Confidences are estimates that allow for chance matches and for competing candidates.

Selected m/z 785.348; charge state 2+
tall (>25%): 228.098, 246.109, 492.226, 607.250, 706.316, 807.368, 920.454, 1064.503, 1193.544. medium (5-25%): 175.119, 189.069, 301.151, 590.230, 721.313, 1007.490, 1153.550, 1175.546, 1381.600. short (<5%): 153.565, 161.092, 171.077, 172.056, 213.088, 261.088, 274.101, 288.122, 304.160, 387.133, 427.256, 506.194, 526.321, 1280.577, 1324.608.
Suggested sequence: TSGMEGSITVN[+0.9840]GMER, confident
Modified residues: deamidation on N11
Explained intensity: 89%
Bond coverage: 12 of 14
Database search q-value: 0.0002
Order not shown by the fragments: T1-S2, G12-M13
Interpreted peaks: 175.119 is y1, 304.160 is y2, 492.226 is y4, 607.250 is y5, 706.316 is y6, 807.368 is y7, 920.454 is y8, 1007.490 is y9, 1064.503 is y10, 1193.544 is y11, 1324.608 is y12, 1381.600 is y13, 246.109 is b3, 506.194 is b5, 590.230 is y5-NH3, 1175.546 is y11-H2O, 171.077 is b2-H2O, 228.098 is b3-H2O, 161.092 is a2, 189.069 is int(GM), 274.101 is int(EGS)

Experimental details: The study's record names Spodoptera frugiperda and Trichoplusia ni. Sample details: strain: High Five; material: cells; extract: tryptic peptides, high pH reversed-phase prefractionated; method: MaxQuant Andromeda peak list, HCD FTMS. Proteins were subjected to digestion with trypsin. The peak lists were processed by MaxQuant, which moves fragments of known charge to their 1+ m/z.